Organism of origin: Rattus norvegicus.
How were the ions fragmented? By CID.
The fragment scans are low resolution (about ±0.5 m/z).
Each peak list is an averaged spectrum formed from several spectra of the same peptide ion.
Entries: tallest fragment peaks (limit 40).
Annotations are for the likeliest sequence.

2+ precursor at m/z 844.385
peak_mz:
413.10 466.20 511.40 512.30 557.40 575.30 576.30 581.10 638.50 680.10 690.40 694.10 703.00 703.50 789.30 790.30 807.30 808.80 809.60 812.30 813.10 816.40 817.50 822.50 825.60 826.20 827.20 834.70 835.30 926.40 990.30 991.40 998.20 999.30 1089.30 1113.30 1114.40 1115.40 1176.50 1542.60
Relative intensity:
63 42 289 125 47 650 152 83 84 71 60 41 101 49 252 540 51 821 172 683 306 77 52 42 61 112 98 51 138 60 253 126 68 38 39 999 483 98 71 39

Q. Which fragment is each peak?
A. 575.30 = y5, 690.40 = y6, 990.30 = y8, 1089.30 = y9, 1176.50 = y10, 638.50 = y11(2+), 703.00 = y12(2+), 789.30 = y14(2+), 413.10 = b4, 998.20 = b9, 1113.30 = b10, 581.10 = b6-H2O, 680.10 = b7-H2O, 807.30 = a8, 576.30 = y5 iso1, 991.40 = y8 iso1, 999.30 = b9 iso1, 1114.40 = b10 iso1

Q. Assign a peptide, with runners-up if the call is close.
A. Q(-17.03)GDEVSVHYDPM(+15.99)IAK (confidence 99%)

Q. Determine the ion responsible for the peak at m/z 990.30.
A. The ion y8 gives the peak at m/z 990.30; it corresponds to the last 8 residues (HYDPMIAK), charge 1+.

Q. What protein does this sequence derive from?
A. Methylcrotonoyl-CoA carboxylase subunit alpha, mitochondrial (Mccc1, Q5I0C3), residues 418 to 432.